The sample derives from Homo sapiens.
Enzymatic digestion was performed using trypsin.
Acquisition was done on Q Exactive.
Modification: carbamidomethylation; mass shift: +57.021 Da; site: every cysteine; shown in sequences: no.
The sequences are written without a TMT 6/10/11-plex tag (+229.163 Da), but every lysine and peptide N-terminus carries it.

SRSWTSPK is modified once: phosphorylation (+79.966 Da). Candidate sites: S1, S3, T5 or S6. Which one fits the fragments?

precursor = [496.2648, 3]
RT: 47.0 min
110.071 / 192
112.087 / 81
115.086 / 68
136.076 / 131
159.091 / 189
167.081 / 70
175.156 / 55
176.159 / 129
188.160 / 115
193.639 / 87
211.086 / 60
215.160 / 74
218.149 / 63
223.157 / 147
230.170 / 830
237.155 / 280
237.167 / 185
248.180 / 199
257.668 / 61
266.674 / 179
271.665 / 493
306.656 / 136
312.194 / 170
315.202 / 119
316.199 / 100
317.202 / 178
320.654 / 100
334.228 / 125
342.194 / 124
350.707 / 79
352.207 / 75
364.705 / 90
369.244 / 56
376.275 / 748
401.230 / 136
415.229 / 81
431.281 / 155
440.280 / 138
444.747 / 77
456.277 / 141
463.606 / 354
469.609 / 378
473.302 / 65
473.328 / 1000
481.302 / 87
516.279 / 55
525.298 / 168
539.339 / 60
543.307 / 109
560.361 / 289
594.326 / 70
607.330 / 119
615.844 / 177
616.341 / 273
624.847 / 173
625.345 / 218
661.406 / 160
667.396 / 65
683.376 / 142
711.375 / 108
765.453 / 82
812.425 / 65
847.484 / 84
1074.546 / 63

SRS(+79.97)WTSPK, with S3 as the site. b2^2 at 237.155, b1 at 317.202 and b2 at 473.302 will fit S3 but will not fit S1. Ion evidence (b3^2 at 320.654, y4 at 661.406 and y5 at 847.484) fits S3, not T5. The signal assigned to b3^2 at 320.654, y3 at 560.361 and y4 at 661.406 is compatible with S3 and not with S6.

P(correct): 99%
Fragment annotation: Imm-R-NH3 = 112.087; Imm-W = 159.091; tag ion = 230.170; b2^2 = 237.155; y2^2 = 237.167; b3-H3PO4^2 = 271.665; b1 = 317.202; b3^2 = 320.654; b4-H3PO4^2 = 364.705; y1 = 376.275; b5-H3PO4^2 = 415.229; b2-NH3 = 456.277; p-H3PO4^3 = 463.606; b2 = 473.302; y2 = 473.328; y3 = 560.361; y4 = 661.406; y5 = 847.484